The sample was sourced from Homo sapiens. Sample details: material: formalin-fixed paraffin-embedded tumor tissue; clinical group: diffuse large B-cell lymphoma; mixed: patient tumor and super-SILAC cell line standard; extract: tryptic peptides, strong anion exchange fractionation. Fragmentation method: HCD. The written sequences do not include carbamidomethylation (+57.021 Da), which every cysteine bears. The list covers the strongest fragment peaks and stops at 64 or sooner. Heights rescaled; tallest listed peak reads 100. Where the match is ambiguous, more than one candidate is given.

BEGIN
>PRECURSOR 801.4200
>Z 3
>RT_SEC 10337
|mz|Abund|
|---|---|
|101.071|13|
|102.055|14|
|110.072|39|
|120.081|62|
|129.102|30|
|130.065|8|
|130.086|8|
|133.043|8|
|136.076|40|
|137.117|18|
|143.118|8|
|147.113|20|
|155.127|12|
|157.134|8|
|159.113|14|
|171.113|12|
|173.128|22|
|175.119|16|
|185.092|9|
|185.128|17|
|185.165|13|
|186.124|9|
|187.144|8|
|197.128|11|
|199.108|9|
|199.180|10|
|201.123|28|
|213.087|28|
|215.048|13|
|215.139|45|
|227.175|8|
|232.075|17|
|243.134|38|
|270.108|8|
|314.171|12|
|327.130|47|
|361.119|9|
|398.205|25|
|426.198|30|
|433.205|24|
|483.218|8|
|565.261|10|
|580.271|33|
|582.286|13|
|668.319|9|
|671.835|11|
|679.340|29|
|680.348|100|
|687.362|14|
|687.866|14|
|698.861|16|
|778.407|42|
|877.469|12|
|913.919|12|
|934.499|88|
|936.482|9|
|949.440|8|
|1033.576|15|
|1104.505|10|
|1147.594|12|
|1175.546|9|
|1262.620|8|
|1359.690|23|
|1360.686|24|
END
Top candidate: GLKGMSLNLEPDNVGVVVFGNDK 0.99
Modifications: none
Formula: C105H172N28O34S
Precursor mass error: +2.9 ppm
Share of listed intensity explained: 49%
Cleavages seen: 9 of 22
Protein: ATP synthase F(1) complex subunit alpha, mitochondrial (ATP5F1A, P25705)
Taxon: Homo sapiens
Precursor neutral mass: 2401.238 Da
Residues the ladder does not order: G1-L2, K3-E10, P11-V14, G20-D22
Peak identities: {"imm E": 102.06, "imm F": 120.08, "y1-H2O": 129.10, "y1-NH3": 130.09, "a2": 143.12, "y1": 147.11, "b2": 171.11, "internal PDN": 327.13, "internal PDNV": 426.20, "y4": 433.21, "internal PDNVG": 483.22, "y5": 580.27, "internal PDNVGV": 582.29, "y13-NH3^2": 671.84, "y6": 679.34, "y13^2": 680.35, "y7": 778.41, "y8": 877.47, "y9": 934.50, "y13": 1359.69, "y13 13C": 1360.69}